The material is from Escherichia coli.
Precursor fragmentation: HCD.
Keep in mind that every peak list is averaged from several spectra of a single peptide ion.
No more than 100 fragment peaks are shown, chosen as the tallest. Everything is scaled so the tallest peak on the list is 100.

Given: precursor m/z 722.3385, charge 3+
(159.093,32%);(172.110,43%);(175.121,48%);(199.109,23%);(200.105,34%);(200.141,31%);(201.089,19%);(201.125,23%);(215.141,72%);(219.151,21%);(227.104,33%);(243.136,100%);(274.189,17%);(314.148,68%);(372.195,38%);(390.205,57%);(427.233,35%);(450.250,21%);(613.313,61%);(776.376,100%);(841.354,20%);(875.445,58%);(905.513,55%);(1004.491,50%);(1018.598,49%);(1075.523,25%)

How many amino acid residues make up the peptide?
It has 17 residues.

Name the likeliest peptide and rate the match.
ELFVPETNC(cam)AEVYYQFR
Assignment confidence: confident, 99%
Runners-up: none

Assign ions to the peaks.
175.121 → y1
450.250 → y3
613.313 → y4
776.376 → y5
875.445 → y6
1004.491 → y7
1075.523 → y8
243.136 → b2
390.205 → b3
372.195 → b3-H2O
215.141 → a2
199.109 → PE-CO internal
201.089 → AE internal
227.104 → PE internal

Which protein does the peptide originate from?
DNA adenine methylase (dam, P0AEE8), residues 79 to 95.

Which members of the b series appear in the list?
b2 and b3.

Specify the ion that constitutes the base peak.
Assignment for m/z 776.376: y5, i.e. the last 5 residues (YYQFR), charge 1+.

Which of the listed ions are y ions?
y1, y3, y4, y5, y6, y7 and y8.